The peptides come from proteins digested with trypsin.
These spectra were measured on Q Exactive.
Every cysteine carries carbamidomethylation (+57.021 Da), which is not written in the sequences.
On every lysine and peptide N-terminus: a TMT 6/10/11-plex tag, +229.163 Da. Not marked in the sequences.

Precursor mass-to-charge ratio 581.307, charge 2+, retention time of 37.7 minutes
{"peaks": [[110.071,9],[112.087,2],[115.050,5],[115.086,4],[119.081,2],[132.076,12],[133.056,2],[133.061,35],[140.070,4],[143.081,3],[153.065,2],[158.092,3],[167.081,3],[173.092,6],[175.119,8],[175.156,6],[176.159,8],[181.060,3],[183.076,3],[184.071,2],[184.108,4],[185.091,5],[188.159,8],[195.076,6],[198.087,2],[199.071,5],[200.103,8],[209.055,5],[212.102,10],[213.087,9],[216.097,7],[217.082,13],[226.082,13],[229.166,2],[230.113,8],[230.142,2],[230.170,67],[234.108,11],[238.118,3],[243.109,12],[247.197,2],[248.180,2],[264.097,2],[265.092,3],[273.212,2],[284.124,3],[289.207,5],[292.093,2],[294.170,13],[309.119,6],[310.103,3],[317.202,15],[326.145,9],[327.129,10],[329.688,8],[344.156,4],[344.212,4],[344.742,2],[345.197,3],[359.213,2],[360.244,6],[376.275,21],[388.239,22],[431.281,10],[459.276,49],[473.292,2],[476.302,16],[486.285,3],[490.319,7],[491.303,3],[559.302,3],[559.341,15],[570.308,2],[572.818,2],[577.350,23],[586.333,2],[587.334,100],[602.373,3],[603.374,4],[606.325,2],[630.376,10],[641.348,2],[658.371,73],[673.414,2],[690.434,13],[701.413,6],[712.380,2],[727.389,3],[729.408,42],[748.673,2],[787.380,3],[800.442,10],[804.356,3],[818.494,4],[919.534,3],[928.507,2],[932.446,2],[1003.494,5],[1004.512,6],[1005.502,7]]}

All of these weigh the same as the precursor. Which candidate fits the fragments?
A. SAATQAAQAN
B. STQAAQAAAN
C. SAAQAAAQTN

Candidate C: SAAQAAAQTN.

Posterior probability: 0.99
Fragment assignments: 115.05 [y1-H2O]; 115.09 [internal-AA-CO]; 133.06 [y1]; 143.08 [internal-AA]; 200.10 [internal-AQ]; 212.10 [internal-QT-H2O]; 216.10 [y2-H2O]; 217.08 [y2-NH3]; 230.11 [internal-QT]; 230.17 [intact tag]; 234.11 [y2]; 289.21 [a1]; 317.20 [b1]; 344.16 [y3-H2O]; 360.24 [a2]; 388.24 [b2]; 431.28 [a3]; 459.28 [b3]; 559.34 [a4]; 570.31 [b4-NH3]; 587.33 [b4]; 630.38 [a5]; 641.35 [b5-NH3]; 658.37 [b5]; 701.41 [a6]; 712.38 [b6-NH3]; 729.41 [b6]; 800.44 [b7]; 928.51 [b8]